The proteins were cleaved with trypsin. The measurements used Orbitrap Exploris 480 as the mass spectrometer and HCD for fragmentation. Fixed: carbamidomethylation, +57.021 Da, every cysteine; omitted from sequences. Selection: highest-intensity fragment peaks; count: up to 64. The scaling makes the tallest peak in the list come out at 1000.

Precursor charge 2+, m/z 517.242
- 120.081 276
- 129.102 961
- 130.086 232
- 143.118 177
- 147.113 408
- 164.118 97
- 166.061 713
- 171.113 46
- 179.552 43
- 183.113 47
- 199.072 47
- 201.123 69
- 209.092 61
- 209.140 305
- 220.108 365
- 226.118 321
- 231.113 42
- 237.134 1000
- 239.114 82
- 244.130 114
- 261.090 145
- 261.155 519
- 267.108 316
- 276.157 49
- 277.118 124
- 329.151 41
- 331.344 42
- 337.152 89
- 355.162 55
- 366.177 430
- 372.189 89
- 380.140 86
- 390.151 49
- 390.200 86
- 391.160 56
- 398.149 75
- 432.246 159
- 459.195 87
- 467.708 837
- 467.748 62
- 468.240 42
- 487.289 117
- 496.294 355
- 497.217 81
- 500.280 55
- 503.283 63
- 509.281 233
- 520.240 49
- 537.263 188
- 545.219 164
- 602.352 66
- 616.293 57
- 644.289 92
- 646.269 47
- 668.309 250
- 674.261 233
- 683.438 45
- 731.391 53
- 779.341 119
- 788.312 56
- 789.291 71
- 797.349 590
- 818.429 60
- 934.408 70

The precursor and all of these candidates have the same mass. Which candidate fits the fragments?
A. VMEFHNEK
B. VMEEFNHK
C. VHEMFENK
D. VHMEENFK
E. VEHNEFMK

C, that is, VHEMFENK. Looking at matched b and y ions, we get 7 for A, 4 for B, 12 for C, 7 for D and 5 for E.

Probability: 0.99
Peak assignments:
| m/z | ion |
|---|---|
| 237.13 | b2 |
| 129.10 | y1-H2O |
| 467.71 | y7^2 |
| 797.35 | y6 |
| 261.16 | y2 |
| 366.18 | b3 |
| 147.11 | y1 |
| 267.11 | HE internal |
| 209.14 | a2 |
| 120.08 | imm(F) |
| 668.31 | y5 |
| 130.09 | y1-NH3 |
| 537.26 | y4 |
| 545.22 | HEMF internal |
| 261.09 | EM internal |
| 277.12 | FE internal |
| 779.34 | y6-H2O |
| 244.13 | y2-NH3 |
| 644.29 | b5 |
| 372.19 | y3-H2O |
| 459.20 | y7-NH3^2 |
| 380.14 | HEM-H2O internal |
| 390.20 | y3 |
| 239.11 | HE-CO internal |
| 497.22 | b4 |
| 398.15 | HEM internal |
| 934.41 | y7 |
| 616.29 | a5 |
| 391.16 | FEN internal |
| 520.24 | y4-NH3 |